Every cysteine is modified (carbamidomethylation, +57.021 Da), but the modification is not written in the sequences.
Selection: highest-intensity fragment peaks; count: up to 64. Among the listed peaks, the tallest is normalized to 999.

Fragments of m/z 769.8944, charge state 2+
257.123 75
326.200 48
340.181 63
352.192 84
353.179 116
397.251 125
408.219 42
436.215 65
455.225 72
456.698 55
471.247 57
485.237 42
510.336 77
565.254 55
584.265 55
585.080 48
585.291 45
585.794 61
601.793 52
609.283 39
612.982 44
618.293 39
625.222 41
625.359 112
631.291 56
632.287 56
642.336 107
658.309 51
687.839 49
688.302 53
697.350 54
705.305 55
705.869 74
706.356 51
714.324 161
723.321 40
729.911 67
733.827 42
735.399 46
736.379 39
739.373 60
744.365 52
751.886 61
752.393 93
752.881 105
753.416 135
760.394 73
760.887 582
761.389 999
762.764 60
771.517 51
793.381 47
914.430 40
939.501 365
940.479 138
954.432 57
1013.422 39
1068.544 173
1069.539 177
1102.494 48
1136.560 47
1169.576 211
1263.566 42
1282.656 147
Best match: QQLTEWQDLHLK
P(correct): 0.99
Modifications: none | Molecular formula: C69H107N19O21 | Calculated mass: 1537.7889 Da | Precursor neutral mass: 1537.774 Da
Ion assignments: 397.251 is y3 | 510.336 is y4 | 625.359 is y5 | 753.416 is y6 | 939.501 is y7 | 1068.544 is y8 | 1169.576 is y9 | 585.291 is y9^2 | 1282.656 is y10 | 705.869 is y11^2 | 257.123 is b2 | 471.247 is b4 | 914.430 is b7 | 735.399 is y6-H2O | 736.379 is y6-NH3 | 697.350 is y11-NH3^2 | 352.192 is b3-H2O | 353.179 is b3-NH3 | 631.291 is b10-H2O^2 | 687.839 is b11-H2O^2 | 760.887 is precursor-H2O^2 | 761.389 is precursor-NH3^2 | 585.794 is y9^2 13C | 1069.539 is y8 13C

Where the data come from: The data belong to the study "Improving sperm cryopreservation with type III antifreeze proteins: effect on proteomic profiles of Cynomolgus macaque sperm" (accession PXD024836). Sample conditions: organism: Macaca fascicularis; material: sperm. Digest: trypsin. What were the spectra measured on? timsTOF Pro.